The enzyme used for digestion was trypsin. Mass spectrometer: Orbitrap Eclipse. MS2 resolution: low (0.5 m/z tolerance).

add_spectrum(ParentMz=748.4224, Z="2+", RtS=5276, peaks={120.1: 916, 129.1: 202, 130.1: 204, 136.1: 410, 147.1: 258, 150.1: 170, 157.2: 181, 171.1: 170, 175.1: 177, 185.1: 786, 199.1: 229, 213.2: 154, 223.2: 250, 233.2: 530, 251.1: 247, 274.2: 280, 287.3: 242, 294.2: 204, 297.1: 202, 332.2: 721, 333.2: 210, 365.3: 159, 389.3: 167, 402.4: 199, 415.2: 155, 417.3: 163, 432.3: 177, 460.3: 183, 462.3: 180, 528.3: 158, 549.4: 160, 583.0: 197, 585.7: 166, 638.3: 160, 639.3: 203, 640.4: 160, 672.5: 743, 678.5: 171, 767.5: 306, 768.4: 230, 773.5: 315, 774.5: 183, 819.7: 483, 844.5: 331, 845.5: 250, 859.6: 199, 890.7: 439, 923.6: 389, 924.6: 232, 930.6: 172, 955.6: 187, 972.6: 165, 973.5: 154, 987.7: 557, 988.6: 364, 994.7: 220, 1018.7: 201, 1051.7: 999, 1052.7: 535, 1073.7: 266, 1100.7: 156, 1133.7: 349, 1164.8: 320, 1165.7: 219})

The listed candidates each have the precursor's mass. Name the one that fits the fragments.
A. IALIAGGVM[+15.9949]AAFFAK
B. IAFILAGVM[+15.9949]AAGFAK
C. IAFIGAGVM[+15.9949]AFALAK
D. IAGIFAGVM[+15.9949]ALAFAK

(C)
b and y ions matched in the spectrum: 4 for A, 7 for B, 12 for C and 8 for D.

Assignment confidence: 99%
Peak annotations: 147.1 y1 | 402.4 y4 | 549.4 y5 | 767.5 y7 | 923.6 y9 | 462.3 y9++ | 994.7 y10 | 1051.7 y11 | 1164.8 y12 | 583.0 y12++ | 185.1 b2 | 332.2 b3 | 129.1 y1-H2O | 130.1 y1-NH3 | 157.2 a2 | 417.3 a4 | 120.1 imm(F) | 924.6 y9 M+1 | 1052.7 y11 M+1